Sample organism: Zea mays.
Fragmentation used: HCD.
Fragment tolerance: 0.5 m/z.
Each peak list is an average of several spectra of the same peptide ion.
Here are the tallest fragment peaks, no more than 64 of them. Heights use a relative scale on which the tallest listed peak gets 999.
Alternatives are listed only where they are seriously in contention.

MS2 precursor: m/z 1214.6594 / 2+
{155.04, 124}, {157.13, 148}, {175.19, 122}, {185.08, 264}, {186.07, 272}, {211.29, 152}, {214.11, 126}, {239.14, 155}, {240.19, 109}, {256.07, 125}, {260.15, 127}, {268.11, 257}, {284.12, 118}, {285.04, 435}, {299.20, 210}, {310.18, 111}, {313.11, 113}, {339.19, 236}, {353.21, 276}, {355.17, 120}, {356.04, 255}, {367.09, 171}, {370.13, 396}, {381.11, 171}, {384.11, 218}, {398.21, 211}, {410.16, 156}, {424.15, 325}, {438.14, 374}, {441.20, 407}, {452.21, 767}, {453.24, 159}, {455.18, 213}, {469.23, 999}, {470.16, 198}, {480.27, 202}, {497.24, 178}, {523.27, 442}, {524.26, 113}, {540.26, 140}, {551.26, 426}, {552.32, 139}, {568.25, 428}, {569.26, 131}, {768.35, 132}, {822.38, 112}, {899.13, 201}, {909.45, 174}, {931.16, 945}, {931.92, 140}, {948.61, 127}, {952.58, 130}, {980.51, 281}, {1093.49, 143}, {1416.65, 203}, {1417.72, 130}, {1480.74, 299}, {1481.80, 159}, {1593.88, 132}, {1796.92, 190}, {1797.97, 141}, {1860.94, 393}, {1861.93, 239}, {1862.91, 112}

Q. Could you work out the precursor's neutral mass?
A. 2427.304 Da, calculated as (m/z − 1.00728) × 2.

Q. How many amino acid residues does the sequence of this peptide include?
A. 25 residues.

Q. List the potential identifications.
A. ALANVVPGLIGGSADLASSNM(ox)TLLK
Match confidence: firm
Close rivals: nothing close

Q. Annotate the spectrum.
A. a2+ (157.13) | b2+ (185.08) | b3-NH3+ (239.14) | b3+ (256.07) | y2+ (260.15) | b4-NH3+ (353.21) | y3-H2O+ (355.17) | b4+ (370.13) | a5+ (441.20) | b5-NH3+ (452.21) | b5-NH3+ M+1 (453.24) | b5+ (469.23) | b5+ M+1 (470.16) | a6+ (540.26) | b6-NH3+ (551.26) | b6-NH3+ M+1 (552.32) | b6+ (568.25) | b6+ M+1 (569.26) | y7+ (822.38) | y8+ (909.45) | y19++ (931.16) | b10+ (948.61) | y9+ (980.51) | y10+ (1093.49) | y15+ (1480.74) | y15+ M+1 (1481.80) | y16+ (1593.88) | y19+ (1860.94) | y19+ M+1 (1861.93)

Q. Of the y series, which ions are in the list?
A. y2, y7, y8, y9, y10, y15, y16 and y19.

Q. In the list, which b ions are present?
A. b2, b3, b4, b5, b6 and b10.